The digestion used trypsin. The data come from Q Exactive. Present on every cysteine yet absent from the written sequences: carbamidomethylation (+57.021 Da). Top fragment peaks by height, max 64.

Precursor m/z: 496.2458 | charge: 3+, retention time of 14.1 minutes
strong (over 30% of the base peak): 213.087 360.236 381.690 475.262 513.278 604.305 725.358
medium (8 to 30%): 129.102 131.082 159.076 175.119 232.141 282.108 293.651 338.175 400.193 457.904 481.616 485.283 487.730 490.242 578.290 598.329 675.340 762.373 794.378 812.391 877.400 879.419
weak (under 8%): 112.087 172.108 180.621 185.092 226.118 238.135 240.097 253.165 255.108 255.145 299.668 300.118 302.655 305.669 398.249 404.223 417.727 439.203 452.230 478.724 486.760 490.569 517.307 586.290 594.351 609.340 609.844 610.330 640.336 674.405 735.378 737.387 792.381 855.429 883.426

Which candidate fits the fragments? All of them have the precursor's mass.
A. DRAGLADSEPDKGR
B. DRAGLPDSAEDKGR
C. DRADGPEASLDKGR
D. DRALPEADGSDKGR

Answer: B
The matched b and y ions number 9 for A, 22 for B, 7 for C and 6 for D.

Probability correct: 0.99
Explained peaks: 175.119 -> y1+ | 232.141 -> y2+ | 360.236 -> y3+ | 180.621 -> y3++ | 475.262 -> y4+ | 238.135 -> y4++ | 604.305 -> y5+ | 302.655 -> y5++ | 675.340 -> y6+ | 338.175 -> y6++ | 762.373 -> y7+ | 381.690 -> y7++ | 877.400 -> y8+ | 439.203 -> y8++ | 487.730 -> y9++ | 457.904 -> y13+++ | 400.193 -> b4+ | 513.278 -> b5+ | 610.330 -> b6+ | 305.669 -> b6++ | 725.358 -> b7+ | 812.391 -> b8+ | 883.426 -> b9+ | 172.108 -> y3-NH3++ | 586.290 -> y5-H2O+ | 293.651 -> y5-H2O++ | 478.724 -> y9-H2O++ | 255.108 -> b2-NH3+ | 794.378 -> b8-H2O+ | 485.283 -> a5+ | 855.429 -> a9+ | 490.242 -> precursor-H2O+++ | 490.569 -> precursor-NH3+++ | 131.082 -> internal SA-CO | 159.076 -> internal SA | 185.092 -> internal PD-CO | 213.087 -> internal PD | 282.108 -> internal PDS-H2O | 300.118 -> internal PDS | 398.249 -> internal RAGL | 112.087 -> immonium R-NH3